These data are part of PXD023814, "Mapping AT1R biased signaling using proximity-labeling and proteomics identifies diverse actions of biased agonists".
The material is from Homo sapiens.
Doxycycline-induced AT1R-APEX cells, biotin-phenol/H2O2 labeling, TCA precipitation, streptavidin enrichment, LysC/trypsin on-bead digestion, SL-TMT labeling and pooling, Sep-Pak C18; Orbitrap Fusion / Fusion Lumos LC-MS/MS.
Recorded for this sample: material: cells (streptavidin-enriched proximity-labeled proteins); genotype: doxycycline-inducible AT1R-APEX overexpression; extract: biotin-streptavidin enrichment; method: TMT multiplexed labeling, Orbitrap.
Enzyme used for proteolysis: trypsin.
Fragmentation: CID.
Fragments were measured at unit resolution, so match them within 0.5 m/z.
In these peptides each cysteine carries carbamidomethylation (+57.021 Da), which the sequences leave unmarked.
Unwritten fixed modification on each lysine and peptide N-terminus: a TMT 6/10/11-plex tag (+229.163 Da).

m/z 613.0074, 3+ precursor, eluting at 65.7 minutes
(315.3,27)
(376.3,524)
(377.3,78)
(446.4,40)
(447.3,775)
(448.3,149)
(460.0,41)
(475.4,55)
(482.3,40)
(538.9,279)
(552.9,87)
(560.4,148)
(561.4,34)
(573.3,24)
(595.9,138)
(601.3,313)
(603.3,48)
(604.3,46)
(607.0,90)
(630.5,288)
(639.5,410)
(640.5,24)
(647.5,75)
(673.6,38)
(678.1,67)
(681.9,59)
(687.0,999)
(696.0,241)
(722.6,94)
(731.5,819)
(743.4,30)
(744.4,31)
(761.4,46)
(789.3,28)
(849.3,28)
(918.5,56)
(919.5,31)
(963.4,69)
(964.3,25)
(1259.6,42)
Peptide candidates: {"FDDLENLNSLAK": "near certain, 99%"}
Intensity explained: 71%
From protein: InaD-like protein (PATJ, Q8NI35)
Protein positions: 970-981
Protein's organism: Homo sapiens
Observed mass: 1836.000 Da
Order not shown by the fragments: D3-E5
Ions assigned: 376.3: y1, 377.3: b1, 447.3: y2, 448.3: y2 iso1, 482.3: b6++, 538.9: b7++, 560.4: y3, 561.4: y3 iso1, 595.9: b8++, 630.5: b9-H2O++ or y4-NH3, 639.5: b9++, 647.5: y4, 673.6: y10++, 687.0: b10-H2O++, 696.0: b10++, 722.6: b11-H2O++ or y11-NH3++, 743.4: y5-H2O, 744.4: y5-NH3, 761.4: y5, 849.3: b5, 963.4: b6, 964.3: b6 iso1, 1259.6: b9-H2O